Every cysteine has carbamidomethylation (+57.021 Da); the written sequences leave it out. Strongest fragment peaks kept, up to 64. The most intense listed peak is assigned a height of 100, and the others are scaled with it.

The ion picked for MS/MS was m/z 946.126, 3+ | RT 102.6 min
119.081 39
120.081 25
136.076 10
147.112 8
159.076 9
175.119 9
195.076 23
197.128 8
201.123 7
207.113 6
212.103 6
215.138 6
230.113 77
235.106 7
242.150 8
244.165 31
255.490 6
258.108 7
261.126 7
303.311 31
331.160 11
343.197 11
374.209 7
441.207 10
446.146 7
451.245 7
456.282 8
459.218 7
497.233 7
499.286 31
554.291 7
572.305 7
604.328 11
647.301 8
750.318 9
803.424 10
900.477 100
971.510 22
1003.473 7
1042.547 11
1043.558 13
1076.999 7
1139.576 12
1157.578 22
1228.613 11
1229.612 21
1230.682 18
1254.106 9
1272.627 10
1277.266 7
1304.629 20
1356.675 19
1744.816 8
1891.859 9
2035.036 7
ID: TQTGALIM(ox)IFDSADGAADAAPAQAEEKK, 0.99
Mods: oxidation on M8; Chemical formula: C120H194N32O45S; Theoretical neutral mass: 2835.3597 Da; Intensity explained: 55%; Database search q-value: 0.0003; Order not shown by the fragments: T1-Q2, G4-A5, I7-I9, F10-D14, G15-A16, A22-Q23, A24-K27
Marked peaks:
F immonium	120.081
y1	147.112
internal TG	159.076
b2-H2O	212.103
b2	230.113
internal GAL	242.150
internal AAD	258.108
internal IM(ox)	261.126
b3	331.160
internal TGAL	343.197
internal LIM(ox)	374.209
b5-H2O	441.207
b5	459.218
internal PAQAE	497.233
b6-H2O	554.291
b6	572.305
y5	604.328
y7	803.424
y8	900.477
y9	971.510
y10	1042.547
y10 M+1	1043.558
y11-H2O	1139.576
y11	1157.578
y12	1228.613
y14	1356.675
y19	1891.859

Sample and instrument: The protease used was trypsin. Tandem mass spectra were obtained on Q Exactive HF.